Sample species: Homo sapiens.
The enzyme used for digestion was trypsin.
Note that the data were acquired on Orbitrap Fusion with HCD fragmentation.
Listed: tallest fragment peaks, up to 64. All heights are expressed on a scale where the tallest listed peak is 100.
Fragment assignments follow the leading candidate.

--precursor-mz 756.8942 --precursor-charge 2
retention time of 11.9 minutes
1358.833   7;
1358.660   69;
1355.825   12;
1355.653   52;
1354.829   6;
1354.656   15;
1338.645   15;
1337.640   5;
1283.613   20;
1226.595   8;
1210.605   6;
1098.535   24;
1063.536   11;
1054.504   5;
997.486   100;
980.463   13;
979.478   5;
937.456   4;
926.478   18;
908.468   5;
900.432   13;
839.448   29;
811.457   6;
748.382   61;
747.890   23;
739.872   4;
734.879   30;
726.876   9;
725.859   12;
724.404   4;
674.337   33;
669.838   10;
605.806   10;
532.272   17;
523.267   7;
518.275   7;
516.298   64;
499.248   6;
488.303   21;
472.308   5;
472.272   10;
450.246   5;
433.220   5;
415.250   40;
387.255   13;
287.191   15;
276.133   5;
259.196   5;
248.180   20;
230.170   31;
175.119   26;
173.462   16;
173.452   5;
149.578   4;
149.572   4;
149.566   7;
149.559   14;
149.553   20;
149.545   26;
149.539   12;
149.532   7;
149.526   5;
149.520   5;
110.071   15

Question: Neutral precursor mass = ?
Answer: It is 1511.774 Da, since (m/z − 1.00728) × 2 gives that value.

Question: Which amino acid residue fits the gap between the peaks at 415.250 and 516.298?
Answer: Gap: 101.048 | Match: threonine (T) | Residue mass: 101.048

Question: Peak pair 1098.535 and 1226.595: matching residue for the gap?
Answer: Observed difference: 128.060. Matching residue: glutamine (Q). Residue mass: 128.059.

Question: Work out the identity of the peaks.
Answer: 997.486 (y8) | 516.298 (b3) | 748.382 (precursor-NH3^2+) | 415.250 (b2) | 674.337 (y5) | 230.170 (intact tag) | 839.448 (b6) | 175.119 (y1) | 1098.535 (y9) | 747.890 (precursor-H2O^2+) | 488.303 (a3) | 926.478 (b7) | 532.272 (b8^2+) | 110.071 (imm. H) | 287.191 (b1) | 900.432 (y7) | 387.255 (a2) | 980.463 (y8-NH3) | 1063.536 (b8) | 669.838 (b10^2+) | 605.806 (b9^2+) | 1226.595 (y10) | 523.267 (b8-H2O^2+) | 499.248 (y8^2+) | 811.457 (a6) | 1210.605 (b9) | 450.246 (y3) | 433.220 (y3-NH3) | 908.468 (b7-H2O) | 979.478 (y8-H2O) | 276.133 (internal-FQ) | 259.196 (a1)

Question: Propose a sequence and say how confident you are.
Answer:
* (tmt)-GQTPPESHFQR [0.99]